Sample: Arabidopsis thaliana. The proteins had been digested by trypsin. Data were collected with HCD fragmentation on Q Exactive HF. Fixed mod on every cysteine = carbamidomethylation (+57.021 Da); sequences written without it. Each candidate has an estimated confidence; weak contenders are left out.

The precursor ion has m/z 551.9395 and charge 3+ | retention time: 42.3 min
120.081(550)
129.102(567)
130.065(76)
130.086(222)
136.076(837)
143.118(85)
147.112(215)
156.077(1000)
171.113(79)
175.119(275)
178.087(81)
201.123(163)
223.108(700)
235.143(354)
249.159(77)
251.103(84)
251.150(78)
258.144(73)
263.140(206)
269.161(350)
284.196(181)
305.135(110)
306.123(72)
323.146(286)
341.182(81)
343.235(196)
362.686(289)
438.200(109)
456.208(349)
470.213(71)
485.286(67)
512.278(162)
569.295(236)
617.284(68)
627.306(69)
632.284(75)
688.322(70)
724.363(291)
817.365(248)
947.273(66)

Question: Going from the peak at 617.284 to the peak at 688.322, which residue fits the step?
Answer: The residue matching the gap of 71.038 is alanine (A), residue mass 71.037.

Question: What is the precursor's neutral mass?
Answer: Neutral mass: 1652.797 Da; formula: (m/z − 1.00728) × 3.

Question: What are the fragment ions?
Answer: y1+ +H (156.077), y2+ +L (269.161), y4+ +KD (512.278), y5+ +D (627.306), y6+ +P (724.363), y6++ (362.686), b3+ +ANH (323.146), b4+ +F (470.213), b5+ +F (617.284), b6+ +A (688.322), b7+ +E (817.365), y2-H2O+ (251.150), b3-H2O+ (305.135), b3-NH3+ (306.123), internal PDK (341.182), internal PDKD (456.208), internal PDKDL (569.295), F immonium (120.081)

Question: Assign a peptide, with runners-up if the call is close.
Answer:
1. ANHFFAELPDKDLH | 99%

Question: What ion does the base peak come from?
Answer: m/z 156.077: y1+, the last residue (H), charge 1+.

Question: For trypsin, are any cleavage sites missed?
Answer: Yes, 1; the enzyme did not cut after K11.